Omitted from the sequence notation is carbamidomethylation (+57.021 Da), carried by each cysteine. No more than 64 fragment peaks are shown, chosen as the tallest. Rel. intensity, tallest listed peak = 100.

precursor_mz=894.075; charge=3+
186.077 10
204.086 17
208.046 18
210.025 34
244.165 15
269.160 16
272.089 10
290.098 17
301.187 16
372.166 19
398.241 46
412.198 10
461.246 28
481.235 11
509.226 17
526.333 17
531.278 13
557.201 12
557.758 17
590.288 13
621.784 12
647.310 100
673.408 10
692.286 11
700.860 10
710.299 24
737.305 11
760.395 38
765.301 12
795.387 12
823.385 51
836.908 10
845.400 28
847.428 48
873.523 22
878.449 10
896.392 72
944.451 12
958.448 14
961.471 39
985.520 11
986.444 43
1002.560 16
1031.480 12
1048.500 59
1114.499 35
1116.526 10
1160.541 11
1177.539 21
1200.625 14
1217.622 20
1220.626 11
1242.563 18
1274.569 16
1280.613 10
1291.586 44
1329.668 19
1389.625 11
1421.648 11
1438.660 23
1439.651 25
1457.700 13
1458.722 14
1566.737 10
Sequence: SFHHSNLYQQFNESNSIGESQAR
Confidence: firm
PTMs: none | Formula: C114H166N36O40 | Monoisotopic mass: 2679.2062 Da | Intensity explained: 58% | Backbone bonds with an ion: 16 of 22 | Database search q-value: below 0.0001
What each peak is: y(4) at 461.246, y(5) at 590.288, y(6) at 647.310, y(7) at 760.395, y(8) at 847.428, y(9) at 961.471, y(9)(2+) at 481.235, y(10) at 1048.500, y(11) at 1177.539, y(12) at 1291.586, y(13) at 1438.660, b(3) at 372.166, b(4) at 509.226, b(6) at 710.299, b(7) at 823.385, b(7)(2+) at 412.198, b(8) at 986.444, b(9) at 1114.499, b(9)(2+) at 557.758, b(10) at 1242.563, b(10)(2+) at 621.784, b(11) at 1389.625, y(9)-NH3 at 944.451, y(10)-NH3 at 1031.480, y(12)-NH3 at 1274.569, y(13)-NH3 at 1421.648, b(6)-H2O at 692.286, a(7) at 795.387, a(8) at 958.448, y(13)+i at 1439.651

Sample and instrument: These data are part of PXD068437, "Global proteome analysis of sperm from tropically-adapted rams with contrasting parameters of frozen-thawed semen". Sample source (organism): Ovis aries. Sample conditions: strain: hair sheep. Protein digestion was performed with trypsin. The instrument used was Q Exactive Plus.